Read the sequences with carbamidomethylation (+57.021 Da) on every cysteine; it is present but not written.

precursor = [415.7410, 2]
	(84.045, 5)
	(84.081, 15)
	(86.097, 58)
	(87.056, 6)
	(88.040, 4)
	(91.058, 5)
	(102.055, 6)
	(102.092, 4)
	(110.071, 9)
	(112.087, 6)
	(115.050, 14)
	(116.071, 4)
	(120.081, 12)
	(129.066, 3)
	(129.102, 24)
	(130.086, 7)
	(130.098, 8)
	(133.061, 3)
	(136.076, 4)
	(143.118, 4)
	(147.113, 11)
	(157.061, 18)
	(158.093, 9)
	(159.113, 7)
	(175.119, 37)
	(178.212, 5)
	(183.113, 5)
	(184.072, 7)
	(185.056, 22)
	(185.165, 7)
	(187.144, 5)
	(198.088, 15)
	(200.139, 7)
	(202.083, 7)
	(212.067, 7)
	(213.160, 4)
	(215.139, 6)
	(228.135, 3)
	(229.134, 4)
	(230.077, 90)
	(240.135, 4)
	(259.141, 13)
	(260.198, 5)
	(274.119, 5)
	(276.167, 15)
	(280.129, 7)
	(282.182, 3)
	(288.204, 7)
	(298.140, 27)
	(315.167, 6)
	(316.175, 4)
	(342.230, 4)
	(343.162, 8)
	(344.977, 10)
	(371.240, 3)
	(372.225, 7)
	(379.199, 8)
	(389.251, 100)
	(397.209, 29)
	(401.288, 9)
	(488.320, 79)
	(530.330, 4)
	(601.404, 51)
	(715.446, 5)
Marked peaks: y1 +R at 175.119 | y2 +T at 276.167 | y3 +L at 389.251 | y4 +V at 488.320 | y5 +L at 601.404 | y6 +N at 715.446 | b2 +N[+0.9840]N at 230.077 | b3 +L at 343.162 | y1-NH3 at 158.093 | y2-NH3 at 259.141 | y3-H2O at 371.240 | y3-NH3 at 372.225 | b2-H2O at 212.067 | a1 at 88.040 | a2 at 202.083 | a3 at 315.167 | int LV-CO at 185.165 | int LT-CO at 187.144 | int NL-CO at 200.139 | int LV at 213.160 | int LT at 215.139 | int NL at 228.135 | L/I immonium at 86.097 | N immonium at 87.056 | R-NH3 immonium at 112.087
Matches:
  N[+0.9840]NLVLTR [likely]
  NN[+0.9840]LVLTR [unlikely]

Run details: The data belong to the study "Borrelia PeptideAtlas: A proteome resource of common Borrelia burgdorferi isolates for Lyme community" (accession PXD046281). Derived from Borreliella burgdorferi. Experimental condition: run type: fraction series; strain: B31-5A4; extract: total proteome, high pH reversed-phase fractionation; fraction: fraction 1.